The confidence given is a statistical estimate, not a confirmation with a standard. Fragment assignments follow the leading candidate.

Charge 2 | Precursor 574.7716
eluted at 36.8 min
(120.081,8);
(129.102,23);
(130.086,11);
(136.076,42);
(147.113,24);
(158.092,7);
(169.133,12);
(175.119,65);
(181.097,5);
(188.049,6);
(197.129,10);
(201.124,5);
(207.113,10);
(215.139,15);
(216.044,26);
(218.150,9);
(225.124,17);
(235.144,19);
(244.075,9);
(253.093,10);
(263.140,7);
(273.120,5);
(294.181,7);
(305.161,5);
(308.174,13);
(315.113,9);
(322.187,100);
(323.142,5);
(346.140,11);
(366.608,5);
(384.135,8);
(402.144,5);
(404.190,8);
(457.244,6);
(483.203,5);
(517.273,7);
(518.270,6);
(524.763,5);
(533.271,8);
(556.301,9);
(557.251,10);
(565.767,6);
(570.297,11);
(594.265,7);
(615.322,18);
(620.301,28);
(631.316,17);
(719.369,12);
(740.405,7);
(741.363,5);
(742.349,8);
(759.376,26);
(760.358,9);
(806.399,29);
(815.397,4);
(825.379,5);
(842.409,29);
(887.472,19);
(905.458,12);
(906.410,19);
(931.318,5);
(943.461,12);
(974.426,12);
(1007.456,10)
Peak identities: y1 = 175.119; y7-CH4SO = 842.409; y6 = 759.376; y7 = 906.410; y5 = 631.316; b2-H2O = 225.124; a2 = 215.139; y8-CH4SO = 943.461; b8 = 974.426; y8 = 1007.456; y6-NH3 = 742.349; y3 = 404.190; y4 = 517.273; y1-NH3 = 158.092; precursor-H2O 2+ = 565.767; y6-H2O = 741.363; y2-NH3 = 273.120
Ranking:
1) (ac)-VTM(ox)QNLNDR [very likely]
Modifications: acetylation on the N-terminus and oxidation on M3; Monoisotopic mass: 1147.5292 Da; Intensity explained: 30%; Bonds covered: 7 of 8; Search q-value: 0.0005; Measured neutral mass: 1147.529 Da; Residues whose order the peaks leave open: N7-D8

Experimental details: The sample was prepared from Bombyx mori. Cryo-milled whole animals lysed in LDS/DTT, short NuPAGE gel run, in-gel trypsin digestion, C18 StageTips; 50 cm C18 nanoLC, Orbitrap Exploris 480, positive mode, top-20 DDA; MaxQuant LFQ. Sample details: material: whole animal; time: egg, freshly laid (white); stage: egg. The proteins had been digested by trypsin. Mass spectrometer: Orbitrap Exploris 480. Fragmentation method: HCD.